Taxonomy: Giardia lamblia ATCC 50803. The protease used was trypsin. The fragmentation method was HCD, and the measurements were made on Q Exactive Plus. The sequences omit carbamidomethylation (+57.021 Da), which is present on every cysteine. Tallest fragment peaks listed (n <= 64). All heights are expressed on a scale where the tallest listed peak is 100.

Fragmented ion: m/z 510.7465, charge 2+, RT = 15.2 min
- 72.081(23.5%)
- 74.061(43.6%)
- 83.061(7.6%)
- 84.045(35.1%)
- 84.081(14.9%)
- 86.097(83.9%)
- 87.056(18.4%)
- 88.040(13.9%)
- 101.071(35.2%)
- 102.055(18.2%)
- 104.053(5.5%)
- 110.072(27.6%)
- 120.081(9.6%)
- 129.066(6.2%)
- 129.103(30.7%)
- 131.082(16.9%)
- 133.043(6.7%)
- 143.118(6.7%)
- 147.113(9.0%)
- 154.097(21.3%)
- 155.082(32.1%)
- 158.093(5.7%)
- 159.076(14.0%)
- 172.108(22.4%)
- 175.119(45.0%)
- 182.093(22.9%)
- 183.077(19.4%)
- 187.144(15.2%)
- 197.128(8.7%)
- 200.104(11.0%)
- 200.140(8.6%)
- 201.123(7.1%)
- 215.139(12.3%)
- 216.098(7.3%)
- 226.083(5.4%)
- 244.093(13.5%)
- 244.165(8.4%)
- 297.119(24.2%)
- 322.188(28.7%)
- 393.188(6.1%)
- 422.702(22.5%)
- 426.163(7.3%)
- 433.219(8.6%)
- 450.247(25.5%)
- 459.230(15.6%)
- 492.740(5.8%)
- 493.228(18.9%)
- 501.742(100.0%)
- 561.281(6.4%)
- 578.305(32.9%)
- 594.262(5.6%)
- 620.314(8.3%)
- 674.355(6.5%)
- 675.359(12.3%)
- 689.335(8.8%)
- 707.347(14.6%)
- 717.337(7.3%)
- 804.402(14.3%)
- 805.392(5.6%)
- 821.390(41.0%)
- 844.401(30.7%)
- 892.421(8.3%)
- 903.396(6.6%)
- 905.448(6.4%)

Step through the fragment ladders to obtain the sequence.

The precursor's neutral mass is 1019.478 Da, given m/z 510.7465 and charge 2+.

y ladder, starting at 19.018 for water plus a proton, read from the C-terminus:
y1 175.119: +156.101 = R
y2 322.188: +147.069 = F
y3 450.247: +128.059 = Q
y4 578.305: +128.058 = Q
y5 707.347: +129.042 = E
y6 821.390: +114.043 = N
y7 892.421: +71.031 = A
MH+ exceeds the last y ion by 128.06, corresponding to Q

matched_peptide = QANEQQFR; calculated_mass = 1019.478 Da.

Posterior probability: 99%
Peaks accounted for: 84.045 is E-H2O immonium | 87.056 is N immonium | 101.071 is a(1) | 102.055 is E immonium | 120.081 is F immonium | 158.093 is y(1)-NH3 | 172.108 is a(2) | 175.119 is y(1) | 182.093 is b(2)-H2O | 183.077 is b(2)-NH3 | 200.104 is b(2) | 216.098 is internal-NE-CO | 226.083 is internal-NE-H2O | 244.093 is internal-NE | 297.119 is b(3)-NH3 | 322.188 is y(2) | 426.163 is b(4)-NH3 | 433.219 is y(3)-NH3 | 450.247 is y(3) | 501.742 is p-H2O++ | 561.281 is y(4)-NH3 | 578.305 is y(4) | 689.335 is y(5)-H2O | 707.347 is y(5) | 821.390 is y(6) | 892.421 is y(7)